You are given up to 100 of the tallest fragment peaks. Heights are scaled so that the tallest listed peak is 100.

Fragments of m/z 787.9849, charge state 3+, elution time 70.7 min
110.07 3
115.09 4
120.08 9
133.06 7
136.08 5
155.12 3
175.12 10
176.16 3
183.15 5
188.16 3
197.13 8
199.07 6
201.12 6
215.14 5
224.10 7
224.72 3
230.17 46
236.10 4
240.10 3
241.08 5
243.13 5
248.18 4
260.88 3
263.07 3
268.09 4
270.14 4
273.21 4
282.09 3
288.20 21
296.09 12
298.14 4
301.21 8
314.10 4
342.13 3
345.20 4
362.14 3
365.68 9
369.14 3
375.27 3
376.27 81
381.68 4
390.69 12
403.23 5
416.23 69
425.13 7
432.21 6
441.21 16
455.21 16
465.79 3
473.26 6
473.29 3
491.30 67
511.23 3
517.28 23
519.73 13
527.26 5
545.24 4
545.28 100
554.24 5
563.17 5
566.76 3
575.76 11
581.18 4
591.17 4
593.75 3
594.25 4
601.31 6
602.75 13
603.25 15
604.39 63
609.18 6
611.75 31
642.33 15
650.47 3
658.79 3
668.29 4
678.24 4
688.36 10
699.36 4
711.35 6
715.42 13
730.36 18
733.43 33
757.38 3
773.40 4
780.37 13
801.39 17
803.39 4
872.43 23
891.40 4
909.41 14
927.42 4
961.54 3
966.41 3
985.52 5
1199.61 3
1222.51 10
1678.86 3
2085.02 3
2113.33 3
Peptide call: [TMT6plex]-ADEPS[Phospho]S[Phospho]EES[Phospho]DLEIDK[TMT6plex] - 0.80
Observed mass: 2360.933 Da
Assigned peaks: 215.14 int(LE-CO) | 230.17 cleaved tag | 243.13 int(LE) | 273.21 a1 | 301.21 b1 | 342.13 int(DEP) | 376.27 y1 | 416.23 b2 | 473.29 y2-H2O | 491.30 y2 | 517.28 a3 | 527.26 b3-H2O | 545.28 b3 | 604.39 y3 | 642.33 b4 | 711.35 b5-H3PO4 | 715.42 y4-H2O | 733.43 y4 | 961.54 y6

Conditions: The biological source of the sample is Homo sapiens. Sample details: material: biliary tract cancer cells; strain: KKU-100; time: 30 min; extract: Fe(III)-IMAC phosphopeptide enrichment. Digestion: trypsin. Tandem mass spectra were obtained on Q Exactive.